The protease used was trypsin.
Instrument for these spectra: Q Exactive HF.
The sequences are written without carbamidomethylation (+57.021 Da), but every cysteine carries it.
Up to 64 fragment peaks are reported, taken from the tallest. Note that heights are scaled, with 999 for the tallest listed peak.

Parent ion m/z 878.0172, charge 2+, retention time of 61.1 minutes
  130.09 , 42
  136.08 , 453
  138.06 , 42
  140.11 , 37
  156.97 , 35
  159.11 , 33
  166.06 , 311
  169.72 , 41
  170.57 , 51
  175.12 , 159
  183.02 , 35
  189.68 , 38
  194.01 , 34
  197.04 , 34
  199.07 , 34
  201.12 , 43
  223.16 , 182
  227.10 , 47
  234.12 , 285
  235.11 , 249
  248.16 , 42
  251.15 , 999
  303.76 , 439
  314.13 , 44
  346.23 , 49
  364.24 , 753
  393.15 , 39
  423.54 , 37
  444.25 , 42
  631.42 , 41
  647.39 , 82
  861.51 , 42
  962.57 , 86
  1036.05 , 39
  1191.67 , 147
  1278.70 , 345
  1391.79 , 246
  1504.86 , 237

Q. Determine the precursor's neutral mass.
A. Multiplying (m/z − 1.00728) by 2 gives a neutral mass of 1754.020 Da.

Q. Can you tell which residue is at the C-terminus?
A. Arginine [R].

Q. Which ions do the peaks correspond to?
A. y1 at 175.12, y5 at 647.39, y7 at 861.51, y8 at 962.57, y10 at 1191.67, y11 at 1278.70, y12 at 1391.79, y13 at 1504.86, b2 at 251.15, b3 at 364.24, b3-18 at 346.23, a2 at 223.16, int(IS) at 201.12, int(QTTI) at 444.25, immonium Y at 136.08

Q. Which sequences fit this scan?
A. IHLISTQTTIPYVLR (high, 99%)

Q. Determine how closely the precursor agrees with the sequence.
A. Theory gives m/z 878.0118; the error is then +6.1 ppm.

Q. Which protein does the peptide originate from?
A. Fibrinogen gamma chain (FGG, F6W2Y1), residues 266 to 280.

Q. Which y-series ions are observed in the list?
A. y1, y5, y7, y8, y10, y11, y12 and y13.

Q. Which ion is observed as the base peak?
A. m/z 251.15 is assigned as b2, that is, the first 2 residues (IH), charge 1+.